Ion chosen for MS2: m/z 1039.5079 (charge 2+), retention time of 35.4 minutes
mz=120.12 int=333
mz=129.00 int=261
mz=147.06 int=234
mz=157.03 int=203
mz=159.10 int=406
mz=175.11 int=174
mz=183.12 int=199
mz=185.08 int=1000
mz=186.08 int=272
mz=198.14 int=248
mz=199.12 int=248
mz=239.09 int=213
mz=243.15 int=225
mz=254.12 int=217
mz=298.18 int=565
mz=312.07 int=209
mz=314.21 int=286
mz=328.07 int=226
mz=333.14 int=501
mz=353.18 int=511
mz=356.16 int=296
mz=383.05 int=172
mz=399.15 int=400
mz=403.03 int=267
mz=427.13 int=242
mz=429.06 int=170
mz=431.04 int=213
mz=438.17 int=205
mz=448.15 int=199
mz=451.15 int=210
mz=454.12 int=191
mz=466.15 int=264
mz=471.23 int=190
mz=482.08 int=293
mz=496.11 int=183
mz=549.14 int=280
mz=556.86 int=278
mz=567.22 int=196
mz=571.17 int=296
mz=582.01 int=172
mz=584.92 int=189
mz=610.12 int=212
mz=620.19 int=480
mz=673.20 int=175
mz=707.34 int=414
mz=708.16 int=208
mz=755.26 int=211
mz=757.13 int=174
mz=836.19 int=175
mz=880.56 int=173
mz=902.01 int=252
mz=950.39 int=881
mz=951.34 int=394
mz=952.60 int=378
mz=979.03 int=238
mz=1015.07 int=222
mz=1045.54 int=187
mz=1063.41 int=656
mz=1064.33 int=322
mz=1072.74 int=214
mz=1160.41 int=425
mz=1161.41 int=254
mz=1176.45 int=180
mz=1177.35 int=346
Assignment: LALESVC(+57.02)ELLNESATDWK
How sure: firm, 99%
Mods: carbamidomethylation on C7
Molecular formula: C90H144N22O32S
Monoisotopic mass: 2077.0038 Da
Precursor error: -1.2 ppm
Bonds covered: 13 of 17
Protein: Isoform C of Dynein heavy chain, cytoplasmic (Dhc64C, P37276-2)
Protein's organism: Drosophila melanogaster
Observed mass: 2077.001 Da
Residues the ladder does not order: L1-A2, S5-E8
Marked peaks:
mz,ion
185.08,b2
950.39,y8
1063.41,y9
298.18,b3
333.14,y2
620.19,y5
707.34,y6
159.10,W immonium
951.34,y8 13C
1064.33,y9 13C
549.14,y4
129.00,y1-H2O
427.13,b4
147.06,y1
755.26,b7-H2O
708.16,y6 13C
157.03,a2
448.15,y3
1176.45,y10
836.19,y7

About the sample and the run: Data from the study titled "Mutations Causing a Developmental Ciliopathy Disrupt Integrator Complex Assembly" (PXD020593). Species listed for the study: Drosophila melanogaster and Homo sapiens. Enzyme: trypsin. Spectra from Orbitrap Fusion. Fragment masses are of low resolution, good to about 0.5 m/z.